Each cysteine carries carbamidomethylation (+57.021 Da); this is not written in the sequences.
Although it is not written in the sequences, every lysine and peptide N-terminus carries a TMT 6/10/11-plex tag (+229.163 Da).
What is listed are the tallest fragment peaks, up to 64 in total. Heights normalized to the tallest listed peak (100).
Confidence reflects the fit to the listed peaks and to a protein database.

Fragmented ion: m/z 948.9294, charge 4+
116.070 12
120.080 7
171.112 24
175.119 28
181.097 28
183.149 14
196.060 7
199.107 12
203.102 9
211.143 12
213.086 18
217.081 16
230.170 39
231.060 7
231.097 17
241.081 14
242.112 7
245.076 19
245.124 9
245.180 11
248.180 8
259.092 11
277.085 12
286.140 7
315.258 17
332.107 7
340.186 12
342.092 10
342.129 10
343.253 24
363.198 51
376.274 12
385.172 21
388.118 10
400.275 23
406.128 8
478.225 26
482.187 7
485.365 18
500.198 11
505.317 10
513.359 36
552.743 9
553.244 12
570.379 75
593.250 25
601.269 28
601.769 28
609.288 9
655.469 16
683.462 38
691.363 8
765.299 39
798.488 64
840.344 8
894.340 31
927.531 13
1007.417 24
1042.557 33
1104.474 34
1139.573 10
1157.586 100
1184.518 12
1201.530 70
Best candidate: LGLGIDEDDPTADDTSAAVTEEM[+15.9949]PPLEGDDDTSR (confident, 99%)
Mods: oxidation on M23; Mass error: -0.2 ppm; Matched intensity: 90%; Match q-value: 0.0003; From protein: Heat shock protein HSP 90-alpha (HSP90AA1, P07900); Residues: 694-727; Protein's organism: Homo sapiens; Observed mass: 3791.688 Da
Peak labels: {"171.112": "internal-GL", "175.119": "y1", "181.097": "internal-PT-H2O", "183.149": "internal-PL-CO", "199.107": "internal-PT", "203.102": "internal-TE-CO", "211.143": "internal-PL", "213.086": "internal-DP", "217.081": "internal-DT", "230.170": "intact tag", "231.060": "internal-DD", "231.097": "internal-TE", "241.081": "internal-EE-H2O", "245.076": "internal-DE", "245.124": "y2-NH3", "259.092": "internal-EE", "277.085": "internal-EM[+15.9949]", "286.140": "internal-GID", "315.258": "a1", "332.107": "internal-DDT", "340.186": "internal-PLE", "343.253": "b1", "363.198": "y3", "385.172": "internal-DPTA", "388.118": "internal-EEM[+15.9949]-H2O", "400.275": "b2", "406.128": "internal-EEM[+15.9949]", "478.225": "y4", "485.365": "a3", "500.198": "internal-PTADD", "513.359": "b3", "552.743": "y10^2", "553.244": "y10^2 13C", "570.379": "b4", "593.250": "y5", "601.269": "y11^2", "601.769": "y11^2 13C", "609.288": "internal-PPLEGD", "655.469": "a5", "683.462": "b5", "765.299": "y7", "798.488": "b6", "894.340": "y8", "927.531": "b7", "1007.417": "y9", "1042.557": "b8", "1104.474": "y10", "1139.573": "b9-H2O", "1157.586": "b9", "1201.530": "y11"}

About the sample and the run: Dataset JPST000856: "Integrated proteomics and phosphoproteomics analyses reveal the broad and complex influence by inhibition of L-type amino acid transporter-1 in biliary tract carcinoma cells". Organism(s): Homo sapiens. Sample conditions: strain: HuCCT1; material: biliary tract cancer cells; extract: whole proteome. Protein cleavage by trypsin. Spectrometer: Q Exactive.